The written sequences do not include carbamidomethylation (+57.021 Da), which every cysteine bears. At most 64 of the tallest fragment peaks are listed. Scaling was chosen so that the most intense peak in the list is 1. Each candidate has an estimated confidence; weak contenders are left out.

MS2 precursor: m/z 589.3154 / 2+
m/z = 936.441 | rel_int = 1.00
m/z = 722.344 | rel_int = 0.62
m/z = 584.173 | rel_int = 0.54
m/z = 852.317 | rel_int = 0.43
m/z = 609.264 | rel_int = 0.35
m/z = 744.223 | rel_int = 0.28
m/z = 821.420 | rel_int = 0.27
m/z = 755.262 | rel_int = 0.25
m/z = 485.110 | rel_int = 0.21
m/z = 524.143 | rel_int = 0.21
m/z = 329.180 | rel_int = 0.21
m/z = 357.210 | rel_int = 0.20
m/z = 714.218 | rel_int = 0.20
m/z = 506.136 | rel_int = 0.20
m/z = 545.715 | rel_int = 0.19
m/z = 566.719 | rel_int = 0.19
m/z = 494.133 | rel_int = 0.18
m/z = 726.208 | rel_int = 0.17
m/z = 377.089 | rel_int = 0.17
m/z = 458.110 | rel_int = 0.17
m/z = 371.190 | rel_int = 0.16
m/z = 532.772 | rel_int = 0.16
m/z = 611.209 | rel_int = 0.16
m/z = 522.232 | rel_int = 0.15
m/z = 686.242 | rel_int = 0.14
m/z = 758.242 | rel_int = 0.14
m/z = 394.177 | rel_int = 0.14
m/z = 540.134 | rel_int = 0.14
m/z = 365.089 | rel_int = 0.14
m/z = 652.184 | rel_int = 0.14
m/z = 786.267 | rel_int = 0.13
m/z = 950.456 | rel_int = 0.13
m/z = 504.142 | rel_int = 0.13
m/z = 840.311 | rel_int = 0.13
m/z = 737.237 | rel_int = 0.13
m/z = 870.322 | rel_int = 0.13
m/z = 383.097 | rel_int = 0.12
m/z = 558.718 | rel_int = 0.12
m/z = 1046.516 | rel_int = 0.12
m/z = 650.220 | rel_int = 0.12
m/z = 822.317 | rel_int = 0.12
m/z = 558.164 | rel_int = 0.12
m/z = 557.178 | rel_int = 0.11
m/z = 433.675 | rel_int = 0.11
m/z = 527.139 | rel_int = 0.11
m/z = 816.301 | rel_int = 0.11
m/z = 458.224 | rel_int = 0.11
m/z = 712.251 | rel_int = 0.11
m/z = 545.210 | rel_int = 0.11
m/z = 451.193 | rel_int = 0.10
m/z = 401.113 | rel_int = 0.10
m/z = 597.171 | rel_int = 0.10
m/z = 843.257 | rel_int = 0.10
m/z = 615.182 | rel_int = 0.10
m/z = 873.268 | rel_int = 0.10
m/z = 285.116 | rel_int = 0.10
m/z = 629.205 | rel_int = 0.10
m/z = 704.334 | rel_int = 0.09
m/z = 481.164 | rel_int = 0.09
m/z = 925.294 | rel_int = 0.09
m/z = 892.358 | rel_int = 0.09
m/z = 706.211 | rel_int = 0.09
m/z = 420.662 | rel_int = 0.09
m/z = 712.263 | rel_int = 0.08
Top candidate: LKDVLSAGCSK (almost certain, 99%)
Mods: only the fixed ones
Monoisotopic mass: 1176.6173 Da
Mass error: -0.9 ppm
Matched intensity: 31%
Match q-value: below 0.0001
Interpreted peaks:
* 329.180 = int(LSAG)
* 357.210 = b(3)
* 394.177 = y(3)
* 451.193 = y(4)
* 522.232 = y(5)
* 532.772 = y(10)++
* 609.264 = y(6)
* 704.334 = y(7)-H2O
* 722.344 = y(7)
* 821.420 = y(8)
* 936.441 = y(9)
* 1046.516 = y(10)-H2O

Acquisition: Digestion of the proteins employed trypsin. Run on timsTOF Pro.